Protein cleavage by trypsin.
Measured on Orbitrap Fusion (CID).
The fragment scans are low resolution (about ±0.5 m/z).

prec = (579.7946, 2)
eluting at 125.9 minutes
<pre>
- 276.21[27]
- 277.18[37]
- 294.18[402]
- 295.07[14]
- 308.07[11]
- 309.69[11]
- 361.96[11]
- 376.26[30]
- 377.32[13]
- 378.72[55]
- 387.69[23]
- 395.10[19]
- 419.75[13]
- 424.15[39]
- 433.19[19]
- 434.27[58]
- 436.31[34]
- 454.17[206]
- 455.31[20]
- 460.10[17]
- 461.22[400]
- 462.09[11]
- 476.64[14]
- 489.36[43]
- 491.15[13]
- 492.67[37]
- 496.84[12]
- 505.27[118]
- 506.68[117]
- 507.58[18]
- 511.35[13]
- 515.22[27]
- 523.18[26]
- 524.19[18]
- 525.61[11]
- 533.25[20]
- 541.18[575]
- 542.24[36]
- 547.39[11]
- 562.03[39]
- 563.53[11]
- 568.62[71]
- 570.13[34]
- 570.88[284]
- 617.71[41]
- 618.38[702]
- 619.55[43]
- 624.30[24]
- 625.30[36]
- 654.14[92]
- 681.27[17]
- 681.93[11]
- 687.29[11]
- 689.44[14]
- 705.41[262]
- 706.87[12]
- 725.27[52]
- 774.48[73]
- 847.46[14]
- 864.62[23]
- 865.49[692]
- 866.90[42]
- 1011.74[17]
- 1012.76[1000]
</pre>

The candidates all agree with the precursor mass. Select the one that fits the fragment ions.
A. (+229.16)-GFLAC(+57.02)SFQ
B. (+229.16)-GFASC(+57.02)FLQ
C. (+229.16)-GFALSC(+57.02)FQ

(+229.16)-GFALSC(+57.02)FQ, option C. Matched fragment ions of the b and y series: 8 for A, 5 for B and 11 for C.

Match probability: 99%
Ions assigned:
y2 294.18
y3 454.17
y4 541.18
y5 654.14
y6 725.27
b2 434.27
b3 505.27
b4 618.38
b5 705.41
b6 865.49
y2-H2O 276.21
y2-NH3 277.18
y4-H2O 523.18
parent-H2O^2 570.88
y3 iso1 455.31
y4 iso1 542.24
b4 iso1 619.55